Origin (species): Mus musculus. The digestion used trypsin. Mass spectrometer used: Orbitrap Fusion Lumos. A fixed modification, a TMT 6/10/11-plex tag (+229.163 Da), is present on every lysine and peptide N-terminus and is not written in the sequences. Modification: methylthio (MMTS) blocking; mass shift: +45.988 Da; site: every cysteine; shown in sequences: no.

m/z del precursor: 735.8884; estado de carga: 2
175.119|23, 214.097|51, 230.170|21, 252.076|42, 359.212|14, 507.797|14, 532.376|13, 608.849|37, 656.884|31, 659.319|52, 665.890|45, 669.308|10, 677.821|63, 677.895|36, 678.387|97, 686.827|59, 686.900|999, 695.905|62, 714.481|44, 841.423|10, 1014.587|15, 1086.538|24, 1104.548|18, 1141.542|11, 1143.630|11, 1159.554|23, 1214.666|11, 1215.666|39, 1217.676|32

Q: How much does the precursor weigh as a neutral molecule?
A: M = (m/z − 1.00728) × 2 = 1469.762 Da.

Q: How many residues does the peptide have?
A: Length: 8 residues.

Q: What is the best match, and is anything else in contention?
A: EGQDIS(+79.97)KR
Match probability: 99%
Alternative assignments: none found

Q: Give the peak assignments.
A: 175.119 [y_1], 230.170 [tag ion], 359.212 [b_1], 507.797 [y_7-H3PO4++], 532.376 [y_2], 659.319 [b_4], 686.900 [prec-H3PO4++], 714.481 [y_4-H3PO4], 841.423 [b_6-H3PO4], 1014.587 [y_7-H3PO4]